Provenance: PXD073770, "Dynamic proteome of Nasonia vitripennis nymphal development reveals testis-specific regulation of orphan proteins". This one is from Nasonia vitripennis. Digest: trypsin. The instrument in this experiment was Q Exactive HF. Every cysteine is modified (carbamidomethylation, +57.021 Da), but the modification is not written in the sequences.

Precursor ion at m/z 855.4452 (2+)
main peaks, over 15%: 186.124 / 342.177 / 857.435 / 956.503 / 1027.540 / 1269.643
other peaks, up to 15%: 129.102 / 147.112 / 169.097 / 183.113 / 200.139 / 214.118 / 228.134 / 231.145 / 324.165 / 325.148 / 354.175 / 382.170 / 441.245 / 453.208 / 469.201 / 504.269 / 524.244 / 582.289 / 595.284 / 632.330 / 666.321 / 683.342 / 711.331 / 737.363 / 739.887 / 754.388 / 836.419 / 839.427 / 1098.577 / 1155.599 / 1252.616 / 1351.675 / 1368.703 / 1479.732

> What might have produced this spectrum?
NVQVNGAAVPQQDLEK (confidence 99%)

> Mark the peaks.
857.435 y7+, 342.177 b3+, 1269.643 y12+, 186.124 a2+, 1027.540 y9+, 956.503 y8+, 1155.599 y11+, 214.118 b2+, 1368.703 y13+, 228.134 int. VQ, 200.139 int. VQ-CO, 441.245 b4+, 469.201 int. PQQD, 711.331 int. PQQDLE, 129.102 y1-H2O+, 737.363 b8-NH3+, 582.289 int. PQQDL, 1098.577 y10+, 325.148 b3-NH3+, 839.427 y7-H2O+, 1252.616 y12-NH3+, 666.321 b7-NH3+, 754.388 b8+, 632.330 y5+, 504.269 y4+, 739.887 y14-H2O++, 147.112 y1+, 683.342 b7+, 836.419 b9-NH3+, 354.175 int. PQQ, 324.165 b3-H2O+, 595.284 b6-NH3+, 1351.675 y13-NH3+, 1479.732 y14-NH3+

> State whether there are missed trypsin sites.
The peptide contains none.

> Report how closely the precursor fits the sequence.
Calculated m/z 855.4445 implies an error of +0.8 ppm.